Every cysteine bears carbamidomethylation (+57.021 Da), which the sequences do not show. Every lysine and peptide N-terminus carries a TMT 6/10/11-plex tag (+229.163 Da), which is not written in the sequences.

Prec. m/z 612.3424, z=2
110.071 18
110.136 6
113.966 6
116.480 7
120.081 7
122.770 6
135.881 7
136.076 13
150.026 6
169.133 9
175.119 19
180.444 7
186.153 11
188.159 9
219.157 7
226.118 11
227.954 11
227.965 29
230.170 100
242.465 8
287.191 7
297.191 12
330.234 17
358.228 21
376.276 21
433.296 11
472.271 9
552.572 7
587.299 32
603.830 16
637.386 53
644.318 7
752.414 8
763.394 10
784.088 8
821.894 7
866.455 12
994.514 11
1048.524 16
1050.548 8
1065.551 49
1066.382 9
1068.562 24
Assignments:
376.276 y1 +K
433.296 y2 +G
637.386 y4 +GF
752.414 y5 +D
866.455 y6 +N
358.228 b1 +Q
472.271 b2 +N
587.299 b3 +D
644.318 b4 +G
330.234 a1
603.830 precursor-NH3(2+)
120.081 imm. F
230.170 cleaved tag
Best hit: QNDGFGK (near certain, 99%)
Chemical formula: C48[13C]8H88N12[15N]2O16
Calculated mass: 1222.6712 Da
Precursor error: -0.8 ppm
Intensity explained: 46%
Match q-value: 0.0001
Protein's organism: Drosophila melanogaster
Measured neutral mass: 1222.670 Da

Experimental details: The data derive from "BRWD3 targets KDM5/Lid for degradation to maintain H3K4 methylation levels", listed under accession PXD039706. Taxonomy: Drosophila melanogaster. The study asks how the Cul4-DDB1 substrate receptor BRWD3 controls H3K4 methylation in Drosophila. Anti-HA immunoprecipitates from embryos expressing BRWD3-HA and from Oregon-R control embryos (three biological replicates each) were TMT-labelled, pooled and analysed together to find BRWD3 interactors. 18-24 h embryos lysed in NP40 buffer; anti-HA magnetic bead IP; methanol/chloroform precipitation, trypsin digestion, TMT10plex labelling, pooled; MudPIT (C18/SCX) nanoLC-MS/MS with data-dependent HCD on Orbitrap. The digest was prepared with trypsin. For these measurements the instrument was Orbitrap Fusion and fragmentation was done by HCD.